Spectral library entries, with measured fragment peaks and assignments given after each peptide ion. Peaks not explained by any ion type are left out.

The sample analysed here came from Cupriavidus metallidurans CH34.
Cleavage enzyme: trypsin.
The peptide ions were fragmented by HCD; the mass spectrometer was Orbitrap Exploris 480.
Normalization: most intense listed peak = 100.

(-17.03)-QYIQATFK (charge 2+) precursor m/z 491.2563
120.081	100	F immonium
129.102	41	y(1)-H2O
130.086	22	y(1)-NH3
136.075	31	Y immonium
147.113	46	y(1)
225.125	9	y(4)-NH3^2
247.108	37	a(2)
275.101	7	b(2)
294.180	30	y(2)
388.186	11	b(3)
395.228	20	y(3)
448.253	11	y(4)-H2O
466.266	35	y(4)
576.312	14	y(5)-H2O
577.297	47	y(5)-NH3
594.331	24	y(5)
707.403	9	y(6)
Assignment confidence: 99%

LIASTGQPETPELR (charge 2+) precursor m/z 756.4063
158.093	4	y(1)-NH3
159.076	4	AS internal
175.119	12	y(1)
185.129	3	IA internal
189.086	5	ST internal
199.180	50	a(2)
227.175	32	b(2)
288.203	13	y(2)
298.213	9	b(3)
421.222	5	y(7)^2
505.244	3	y(9)-NH3^2
514.300	15	y(4)
543.312	7	b(6)
615.344	15	y(5)
744.380	4	y(6)
824.420	4	y(7)-NH3
841.439	100	y(7)
952.481	4	y(8)-NH3
969.497	8	y(8)
1026.517	28	y(9)
1127.557	20	y(10)
1214.607	26	y(11)
1285.642	41	y(12)
Assignment confidence: 99%

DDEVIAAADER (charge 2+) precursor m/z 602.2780
175.119	39	y(1)
203.066	26	a(2)
231.061	75	b(2)
287.134	9	y(2)-NH3
304.160	86	y(2)
360.103	100	b(3)
459.172	26	b(4)
490.227	10	y(4)
561.262	28	y(5)
632.295	84	y(6)
745.380	93	y(7)
844.450	22	y(8)
Assignment confidence: 99%